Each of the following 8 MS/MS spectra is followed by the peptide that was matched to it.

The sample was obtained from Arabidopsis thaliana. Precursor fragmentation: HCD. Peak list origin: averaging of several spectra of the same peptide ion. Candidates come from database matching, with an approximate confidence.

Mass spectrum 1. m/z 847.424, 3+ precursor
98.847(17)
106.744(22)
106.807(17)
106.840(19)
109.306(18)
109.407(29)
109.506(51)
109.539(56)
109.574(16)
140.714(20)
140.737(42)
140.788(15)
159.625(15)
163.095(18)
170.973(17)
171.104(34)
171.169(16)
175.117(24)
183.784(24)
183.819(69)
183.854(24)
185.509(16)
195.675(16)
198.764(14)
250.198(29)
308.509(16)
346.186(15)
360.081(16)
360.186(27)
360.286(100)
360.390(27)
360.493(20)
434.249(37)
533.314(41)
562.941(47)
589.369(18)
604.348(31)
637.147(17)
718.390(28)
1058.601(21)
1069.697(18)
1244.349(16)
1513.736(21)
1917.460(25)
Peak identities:
175.117 y_1
434.249 b_1
533.314 b_2
589.369 y_5
604.348 b_3
718.390 b_4
Interpretation: (+304.21)-Q(+0.98)VANATNDVAGDGTTC(+57.02)ATVLTR
Chance of being right: 0.90
Formula: C96[13C]7H174N31[15N]O40S

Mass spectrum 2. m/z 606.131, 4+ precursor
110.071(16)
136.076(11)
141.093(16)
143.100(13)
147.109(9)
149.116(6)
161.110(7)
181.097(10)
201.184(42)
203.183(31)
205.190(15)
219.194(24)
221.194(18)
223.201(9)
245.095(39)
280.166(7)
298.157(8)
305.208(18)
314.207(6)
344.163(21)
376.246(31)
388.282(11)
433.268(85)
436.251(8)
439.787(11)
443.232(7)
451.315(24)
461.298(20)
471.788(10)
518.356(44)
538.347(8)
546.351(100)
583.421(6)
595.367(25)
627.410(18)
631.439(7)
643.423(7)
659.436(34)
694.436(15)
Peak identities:
245.095 internal PM(+15.99)
305.208 whole tag
344.163 internal PM(+15.99)V
376.246 b_1
433.268 b_2
443.232 internal PM(+15.99)VV
451.315 y_1
518.356 a_3
538.347 y_2
546.351 b_3
595.367 y_3
627.410 internal PPK(+304.21)
631.439 a_4
643.423 b_7++
659.436 b_4
694.436 y_4
Interpretation: (+304.21)-AGLIPPK(+304.21)PM(+15.99)VVVGSK(+304.21)
Chance of being right: 0.99
Formula: C90[13C]21H193N26[15N]3O27S
Species: Arabidopsis thaliana

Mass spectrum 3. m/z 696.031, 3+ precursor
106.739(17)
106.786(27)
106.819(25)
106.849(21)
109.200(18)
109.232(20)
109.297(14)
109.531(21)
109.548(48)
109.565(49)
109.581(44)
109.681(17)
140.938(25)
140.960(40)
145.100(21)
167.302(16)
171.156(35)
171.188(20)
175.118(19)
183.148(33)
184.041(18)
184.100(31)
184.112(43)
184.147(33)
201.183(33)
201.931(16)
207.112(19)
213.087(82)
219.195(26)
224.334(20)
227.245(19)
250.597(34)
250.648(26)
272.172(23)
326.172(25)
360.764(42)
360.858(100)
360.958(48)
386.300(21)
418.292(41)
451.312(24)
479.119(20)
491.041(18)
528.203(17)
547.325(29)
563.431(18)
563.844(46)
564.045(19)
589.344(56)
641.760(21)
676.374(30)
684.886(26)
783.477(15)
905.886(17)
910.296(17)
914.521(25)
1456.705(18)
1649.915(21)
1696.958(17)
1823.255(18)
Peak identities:
175.118 y_1
272.172 y_2
418.292 b_1
547.325 b_2
589.344 y_5
676.374 b_3
914.521 y_8
Interpretation: (+304.21)-IEEFSFDPLDFGIPR
Chance of being right: 0.90
Formula: C91[13C]7H144N21[15N]O28
Species: Arabidopsis thaliana

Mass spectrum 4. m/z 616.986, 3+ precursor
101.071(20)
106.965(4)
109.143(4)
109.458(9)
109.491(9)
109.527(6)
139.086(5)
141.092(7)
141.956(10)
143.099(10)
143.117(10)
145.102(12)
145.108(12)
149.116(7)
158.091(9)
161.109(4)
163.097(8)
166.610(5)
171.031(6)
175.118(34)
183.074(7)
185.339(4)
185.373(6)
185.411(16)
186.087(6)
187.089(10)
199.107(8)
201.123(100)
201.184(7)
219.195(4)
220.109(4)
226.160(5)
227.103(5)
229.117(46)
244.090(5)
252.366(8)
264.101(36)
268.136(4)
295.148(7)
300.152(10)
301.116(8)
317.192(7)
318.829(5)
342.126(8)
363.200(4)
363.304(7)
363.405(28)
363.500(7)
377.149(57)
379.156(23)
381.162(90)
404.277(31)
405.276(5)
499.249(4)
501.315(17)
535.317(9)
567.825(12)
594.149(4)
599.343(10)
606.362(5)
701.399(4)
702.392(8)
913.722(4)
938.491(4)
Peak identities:
158.091 y_1-NH3
175.118 y_1
300.152 y_6-NH3++
317.192 y_3
404.277 b_1
405.276 b_1 isotope
501.315 y_5
535.317 b_2
606.362 b_3
702.392 b_4-H2O
Interpretation: (+304.21)-VMANADTPEDAIAAR
Chance of being right: 0.90
Formula: C70[13C]7H129N22[15N]O27S
Species: Arabidopsis thaliana

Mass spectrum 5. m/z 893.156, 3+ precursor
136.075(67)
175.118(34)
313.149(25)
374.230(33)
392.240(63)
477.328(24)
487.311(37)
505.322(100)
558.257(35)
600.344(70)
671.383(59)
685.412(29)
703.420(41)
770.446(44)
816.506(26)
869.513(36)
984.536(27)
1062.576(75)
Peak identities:
136.075 immonium Y
175.118 y_1
313.149 internal PSQ
392.240 b_1
477.328 a_2
487.311 b_2-H2O
505.322 b_2
558.257 internal PTIMD
600.344 y_5
671.383 y_6
685.412 b_4-H2O
703.420 b_4
770.446 y_7
816.506 b_5
869.513 y_8
984.536 y_9
1062.576 b_7
Interpretation: (+304.21)-SIPTIMDIYNLQDVVAPSQLR
Chance of being right: 0.99
Formula: C112[13C]7H197N30[15N]O36S
Species: Arabidopsis thaliana

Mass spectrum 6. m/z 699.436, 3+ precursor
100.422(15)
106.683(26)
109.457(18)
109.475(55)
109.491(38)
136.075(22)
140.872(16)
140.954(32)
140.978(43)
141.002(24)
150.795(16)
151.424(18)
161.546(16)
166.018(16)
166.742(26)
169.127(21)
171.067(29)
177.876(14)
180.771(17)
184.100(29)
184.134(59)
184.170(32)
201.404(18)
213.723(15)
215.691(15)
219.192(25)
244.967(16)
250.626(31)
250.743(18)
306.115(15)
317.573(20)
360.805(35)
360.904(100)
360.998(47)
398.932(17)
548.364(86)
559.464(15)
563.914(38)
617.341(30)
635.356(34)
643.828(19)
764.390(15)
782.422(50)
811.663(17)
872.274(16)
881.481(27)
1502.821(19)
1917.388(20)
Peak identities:
548.364 y_2
617.341 b_4-H2O
635.356 b_4
782.422 b_5
881.481 b_6
Interpretation: (+304.21)-TAASFVSALIGIIPK(+304.21)
Chance of being right: 0.90
Formula: C84[13C]14H166N22[15N]2O25

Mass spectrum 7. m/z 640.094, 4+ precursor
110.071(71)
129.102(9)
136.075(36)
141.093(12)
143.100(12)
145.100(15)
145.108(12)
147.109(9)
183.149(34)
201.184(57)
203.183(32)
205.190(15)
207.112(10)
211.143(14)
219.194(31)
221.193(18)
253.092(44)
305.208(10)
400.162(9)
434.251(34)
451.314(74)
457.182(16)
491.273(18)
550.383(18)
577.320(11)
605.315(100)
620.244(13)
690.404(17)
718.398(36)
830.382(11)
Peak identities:
110.071 immonium H
136.075 immonium Y
183.149 internal LP-CO
211.143 internal LP
253.092 internal HD
305.208 whole tag
400.162 internal FHD
434.251 b_1
451.314 y_1
457.182 internal GFHD
491.273 b_2
550.383 y_2
577.320 a_3
605.315 b_3
690.404 a_4
718.398 b_4
Interpretation: (+304.21)-EGNLPLYGFHDPESFVK(+304.21)
Chance of being right: 0.90
Formula: C105[13C]14H177N27[15N]2O33
Species: Arabidopsis thaliana

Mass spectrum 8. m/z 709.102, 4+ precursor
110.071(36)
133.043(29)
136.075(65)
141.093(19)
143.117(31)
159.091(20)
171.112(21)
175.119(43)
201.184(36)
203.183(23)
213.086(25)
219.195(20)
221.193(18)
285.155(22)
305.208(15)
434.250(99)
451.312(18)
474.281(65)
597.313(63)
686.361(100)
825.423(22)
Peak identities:
110.071 immonium H
133.043 immonium C(cam)
136.075 immonium Y
143.117 internal GI-CO
159.091 immonium W
171.112 internal GI
175.119 y_1
213.086 internal DP
285.155 internal AVN
305.208 whole tag
434.250 b_1
474.281 y_3
597.313 b_2
686.361 y_5
825.423 b_4
Interpretation: (+304.21)-EYLDC(+57.02)ASGIAVNALGHGDPDWLR
Chance of being right: 0.90
Formula: C117[13C]7H189N34[15N]O39S
Species: Arabidopsis thaliana